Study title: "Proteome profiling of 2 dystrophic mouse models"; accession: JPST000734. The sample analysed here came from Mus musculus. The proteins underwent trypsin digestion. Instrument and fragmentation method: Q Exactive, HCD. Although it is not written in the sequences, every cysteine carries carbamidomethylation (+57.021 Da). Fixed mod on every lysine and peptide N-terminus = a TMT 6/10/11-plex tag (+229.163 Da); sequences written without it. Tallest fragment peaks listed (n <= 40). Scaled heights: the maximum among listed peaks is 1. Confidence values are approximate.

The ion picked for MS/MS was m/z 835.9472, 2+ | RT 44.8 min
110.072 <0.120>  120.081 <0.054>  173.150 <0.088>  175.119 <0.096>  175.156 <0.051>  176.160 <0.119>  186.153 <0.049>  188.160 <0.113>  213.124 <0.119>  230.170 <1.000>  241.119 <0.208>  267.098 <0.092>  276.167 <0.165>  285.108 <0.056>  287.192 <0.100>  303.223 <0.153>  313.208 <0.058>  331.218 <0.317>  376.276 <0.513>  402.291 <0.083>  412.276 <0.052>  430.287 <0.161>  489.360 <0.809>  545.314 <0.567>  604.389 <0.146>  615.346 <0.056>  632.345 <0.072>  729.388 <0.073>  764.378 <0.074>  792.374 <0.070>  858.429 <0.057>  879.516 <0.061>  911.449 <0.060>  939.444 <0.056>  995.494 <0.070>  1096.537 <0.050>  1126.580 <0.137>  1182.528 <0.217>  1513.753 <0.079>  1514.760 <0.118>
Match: TVDSCFQDLK [99%]
Backbone bonds with an ion: 9 of 9
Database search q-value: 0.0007
Protein: Leucine zipper transcription factor-like protein 1 (Lztfl1, Q9JHQ5)
Species: Mus musculus
Order not fixed by the main ion series: none
Fragment matches:
110.072 <0.120>(n/a)  120.081 <0.054>(imm. F)  173.150 <0.088>(n/a)  175.119 <0.096>(n/a)  175.156 <0.051>(n/a)  176.160 <0.119>(n/a)  186.153 <0.049>(n/a)  188.160 <0.113>(n/a)  213.124 <0.119>(n/a)  230.170 <1.000>(tag ion)  241.119 <0.208>(n/a)  267.098 <0.092>(n/a)  276.167 <0.165>(n/a)  285.108 <0.056>(n/a)  287.192 <0.100>(n/a)  303.223 <0.153>(a1)  313.208 <0.058>(n/a)  331.218 <0.317>(b1)  376.276 <0.513>(y1)  402.291 <0.083>(a2)  412.276 <0.052>(b2-H2O)  430.287 <0.161>(b2)  489.360 <0.809>(y2)  545.314 <0.567>(b3)  604.389 <0.146>(y3)  615.346 <0.056>(n/a)  632.345 <0.072>(b4)  729.388 <0.073>(n/a)  764.378 <0.074>(a5)  792.374 <0.070>(b5)  858.429 <0.057>(n/a)  879.516 <0.061>(y5)  911.449 <0.060>(a6)  939.444 <0.056>(b6)  995.494 <0.070>(n/a)  1096.537 <0.050>(n/a)  1126.580 <0.137>(y7)  1182.528 <0.217>(b8)  1513.753 <0.079>(n/a)  1514.760 <0.118>(n/a)